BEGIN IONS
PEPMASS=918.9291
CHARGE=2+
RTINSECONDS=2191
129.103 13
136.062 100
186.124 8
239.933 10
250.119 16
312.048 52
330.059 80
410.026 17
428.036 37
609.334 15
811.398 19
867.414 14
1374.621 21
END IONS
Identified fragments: [(1374.621, "y12"), (811.398, "y7"), (250.119, "a2"), (609.334, "y5")]
Rank 1: NYGKPDHVDSDISFSR
Posterior probability: 0.60
Neutral mass: 1835.844 Da

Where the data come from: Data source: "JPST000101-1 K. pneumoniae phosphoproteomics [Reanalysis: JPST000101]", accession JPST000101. The sample was prepared from Klebsiella pneumoniae. Recorded for this sample: extract: phosphopeptide enrichment. Proteolysis was carried out with trypsin. The data come from TripleTOF 5600.